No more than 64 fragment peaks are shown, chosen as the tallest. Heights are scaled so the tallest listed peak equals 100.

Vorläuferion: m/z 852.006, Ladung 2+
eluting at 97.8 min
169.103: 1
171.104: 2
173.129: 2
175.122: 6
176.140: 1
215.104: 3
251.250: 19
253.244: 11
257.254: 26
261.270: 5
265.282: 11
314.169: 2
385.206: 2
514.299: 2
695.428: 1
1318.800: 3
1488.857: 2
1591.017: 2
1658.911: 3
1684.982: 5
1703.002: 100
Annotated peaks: 175.122: y_1 +R, 514.299: y_4 +PEI, 1318.800: y_9, 695.428: y_10^2+ +A, 215.104: b_2 +(ac)-AT, 314.169: b_3 +V, 385.206: b_4 +A, 1703.002: p
Candidates: {"(ac)-ATVAATTK(tmtpro)VPEIR": 0.90}
Elemental formula: C69[13C]7H132N18[15N]2O23
Calculated monoisotopic mass: 1701.9950 Da
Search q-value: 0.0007
Precursor neutral mass: 1701.997 Da

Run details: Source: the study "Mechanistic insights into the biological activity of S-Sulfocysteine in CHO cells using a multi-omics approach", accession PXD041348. Sample organism: Cricetulus griseus. For digestion, trypsin was used. These spectra were measured on timsTOF Pro.